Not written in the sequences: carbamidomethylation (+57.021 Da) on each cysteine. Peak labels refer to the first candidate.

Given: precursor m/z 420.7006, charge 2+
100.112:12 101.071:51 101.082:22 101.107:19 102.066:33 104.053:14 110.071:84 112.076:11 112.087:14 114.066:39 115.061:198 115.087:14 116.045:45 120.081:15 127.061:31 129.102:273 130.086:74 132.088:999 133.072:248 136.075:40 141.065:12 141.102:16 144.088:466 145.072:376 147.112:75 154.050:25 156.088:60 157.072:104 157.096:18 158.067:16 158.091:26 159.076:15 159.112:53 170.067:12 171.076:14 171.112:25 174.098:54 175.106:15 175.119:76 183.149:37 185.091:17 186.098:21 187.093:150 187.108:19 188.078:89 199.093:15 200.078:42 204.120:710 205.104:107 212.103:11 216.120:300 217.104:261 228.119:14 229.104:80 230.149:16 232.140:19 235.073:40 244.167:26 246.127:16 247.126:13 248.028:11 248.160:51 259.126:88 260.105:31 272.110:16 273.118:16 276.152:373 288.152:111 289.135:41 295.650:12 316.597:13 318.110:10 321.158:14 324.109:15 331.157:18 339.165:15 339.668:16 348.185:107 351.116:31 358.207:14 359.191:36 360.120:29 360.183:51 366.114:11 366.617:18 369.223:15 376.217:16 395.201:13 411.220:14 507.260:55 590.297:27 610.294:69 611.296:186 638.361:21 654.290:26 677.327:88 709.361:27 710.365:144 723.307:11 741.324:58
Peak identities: 147.11 = y1; 248.16 = y2; 376.22 = y3; 507.26 = y4; 654.29 = y5; 741.32 = y6; 187.11 = b2; 129.10 = y1-H2O; 130.09 = y1-NH3; 230.15 = y2-H2O; 358.21 = y3-H2O; 359.19 = y3-NH3; 590.30 = y5-CH4SO; 677.33 = y6-CH4SO; 723.31 = y6-H2O; 159.11 = a2; 101.07 = immonium Q; 101.11 = immonium K; 104.05 = immonium M
Proposed peptide: VSM(ox)MQTK
Match probability: 0.85
Alternatives: something else - 0.15
Formula: C33H61N9O12S2
Monoisotopic mass: 839.3881 Da
Precursor error: -1.7 ppm
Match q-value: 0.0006
Measured neutral mass: 839.387 Da
Order not fixed by the main ion series: none

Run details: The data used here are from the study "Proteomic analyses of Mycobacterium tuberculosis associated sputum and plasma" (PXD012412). Species listed for the study: Mycobacterium tuberculosis and Homo sapiens. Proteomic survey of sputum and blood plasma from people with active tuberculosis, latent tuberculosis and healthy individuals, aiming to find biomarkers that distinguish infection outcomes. Recorded for this sample: material: blood plasma; extract: FASP tryptic digest. The proteins underwent trypsin digestion. The mass spectrometer used was Q Exactive, with HCD as the fragmentation method.